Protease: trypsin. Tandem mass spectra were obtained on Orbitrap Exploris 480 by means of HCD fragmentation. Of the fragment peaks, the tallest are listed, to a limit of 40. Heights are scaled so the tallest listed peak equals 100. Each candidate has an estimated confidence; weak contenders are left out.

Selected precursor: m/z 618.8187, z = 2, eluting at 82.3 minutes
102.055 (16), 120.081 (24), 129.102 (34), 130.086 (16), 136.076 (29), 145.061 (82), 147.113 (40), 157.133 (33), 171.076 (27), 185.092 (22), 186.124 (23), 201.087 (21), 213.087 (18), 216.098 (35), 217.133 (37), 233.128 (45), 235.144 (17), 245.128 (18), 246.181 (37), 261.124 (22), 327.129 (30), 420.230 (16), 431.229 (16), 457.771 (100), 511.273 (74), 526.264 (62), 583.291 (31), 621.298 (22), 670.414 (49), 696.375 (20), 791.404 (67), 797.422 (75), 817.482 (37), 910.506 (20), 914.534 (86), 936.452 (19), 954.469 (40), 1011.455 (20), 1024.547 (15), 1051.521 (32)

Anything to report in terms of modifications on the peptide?
Yes (carbamidomethylation on C8).

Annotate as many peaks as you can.
797.422 (y6+); 147.113 (y1+); 129.102 (y1-H2O+); 583.291 (y4+); 327.129 (b3+); 136.076 (imm(Y)); 185.092 (a2+); 910.506 (y7+); 696.375 (y5+); 213.087 (b2+); 130.086 (y1-NH3+); 420.230 (y3+); 1024.547 (y8+)

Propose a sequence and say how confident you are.
DPNITIYC(+57.02)LK
Estimated confidence: firm

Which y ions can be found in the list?
y1, y3, y4, y5, y6, y7 and y8.